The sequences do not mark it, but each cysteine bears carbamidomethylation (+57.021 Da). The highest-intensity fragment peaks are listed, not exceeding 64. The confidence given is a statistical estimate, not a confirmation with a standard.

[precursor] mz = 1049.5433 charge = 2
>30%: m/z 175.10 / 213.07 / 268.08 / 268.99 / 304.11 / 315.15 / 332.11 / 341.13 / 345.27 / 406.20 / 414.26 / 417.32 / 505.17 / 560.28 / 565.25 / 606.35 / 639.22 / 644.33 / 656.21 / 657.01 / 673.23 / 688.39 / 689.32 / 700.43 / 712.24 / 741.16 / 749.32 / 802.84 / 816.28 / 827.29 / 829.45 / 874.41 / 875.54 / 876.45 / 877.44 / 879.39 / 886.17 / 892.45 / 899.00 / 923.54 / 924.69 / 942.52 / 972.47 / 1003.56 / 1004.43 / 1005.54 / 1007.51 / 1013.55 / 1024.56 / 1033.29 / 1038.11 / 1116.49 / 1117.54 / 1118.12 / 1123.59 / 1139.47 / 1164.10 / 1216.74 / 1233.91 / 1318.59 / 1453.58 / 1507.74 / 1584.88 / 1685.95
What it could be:
1. ASGVVTEEDSVTSHAAVIGLR, probability 99%
Mods: none
Molecular formula: C88H148N26O33
Monoisotopic mass: 2097.0702 Da
Cleavages seen: 8 of 20
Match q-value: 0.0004
Protein: Pyruvate kinase (Tery_2926, Q110I2)
Protein positions: 529-549
Protein's organism: Trichodesmium erythraeum
Observed mass: 2097.072 Da
Residues the ladder does not order: A1-V4, T6-E7, E8-S10, S13-I18, G19-L20
Matched peaks: 923.54 = y9 | 1024.56 = y10 | 175.10 = y1 | 1123.59 = y11 | 892.45 = y17 2+ | 345.27 = y3 | 315.15 = b4 | 644.33 = b7 | 414.26 = b5

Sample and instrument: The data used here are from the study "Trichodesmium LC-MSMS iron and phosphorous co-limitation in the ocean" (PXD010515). The origin of the sample is Trichodesmium erythraeum IMS101. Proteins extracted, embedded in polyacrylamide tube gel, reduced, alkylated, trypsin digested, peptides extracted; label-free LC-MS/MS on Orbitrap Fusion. Conditions of this sample: strain: IMS101. Digest: trypsin. Note that the instrument was Orbitrap Fusion. Expect fragment mass errors of up to 0.5 m/z.